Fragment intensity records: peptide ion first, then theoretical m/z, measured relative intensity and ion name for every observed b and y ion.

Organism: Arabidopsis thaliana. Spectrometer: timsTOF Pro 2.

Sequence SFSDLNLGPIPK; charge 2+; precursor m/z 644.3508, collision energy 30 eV
[244.166, 69] "y2",
[454.302, 52] "y4",
[511.324, 43] "y5",
[550.251, 35] "b5",
[624.408, 57] "y6",
[738.451, 65] "y7",
[777.378, 72] "b7",
[851.535, 100] "y8",
[966.562, 45] "y9",
[1053.594, 74] "y10"

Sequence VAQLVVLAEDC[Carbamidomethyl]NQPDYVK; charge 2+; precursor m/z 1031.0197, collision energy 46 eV
[246.181, 87] "y2",
[299.171, 62] "b3",
[412.255, 50] "b4",
[511.324, 56] "b5",
[610.392, 70] "b6",
[621.324, 68] "y5",
[723.476, 54] "b7",
[749.383, 60] "y6",
[794.513, 78] "b8",
[1023.456, 50] "y8",
[1138.483, 73] "y9",
[1267.526, 16] "y10",
[1338.563, 71] "y11",
[1451.647, 92] "y12",
[1550.716, 100] "y13"

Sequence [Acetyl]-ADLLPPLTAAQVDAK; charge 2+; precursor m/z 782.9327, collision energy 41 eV
[342.166, 78] "b3",
[560.304, 56] "y5",
[631.341, 100] "y6",
[702.378, 72] "y7",
[803.426, 8] "y8",
[916.510, 85] "y9",
[1013.563, 45] "y10",
[1110.615, 65] "y11"

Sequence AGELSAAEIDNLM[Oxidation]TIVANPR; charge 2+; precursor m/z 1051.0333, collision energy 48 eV
[258.108, 100] "b3",
[272.172, 65] "y2",
[386.215, 54] "y3",
[457.252, 47] "y4",
[458.225, 33] "b5",
[529.262, 29] "b6",
[556.320, 70] "y5",
[600.299, 30] "b7",
[669.404, 58] "y6",
[729.341, 83] "b8",
[770.452, 31] "y7",
[842.425, 66] "b9",
[957.452, 56] "b10",
[1030.571, 67] "y9",
[1071.495, 32] "b11",
[1144.614, 28] "y10",
[1184.579, 16] "b12",
[1259.641, 27] "y11",
[1372.725, 37] "y12",
[1432.662, 7] "b14",
[1501.768, 26] "y13",
[1545.746, 59] "b15",
[1572.805, 6] "y14"

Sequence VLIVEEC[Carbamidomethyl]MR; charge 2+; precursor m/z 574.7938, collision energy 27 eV
[326.244, 48] "b3",
[554.355, 41] "b5",
[595.233, 5] "y4",
[724.275, 52] "y5",
[823.344, 100] "y6",
[936.428, 55] "y7",
[1049.512, 33] "y8"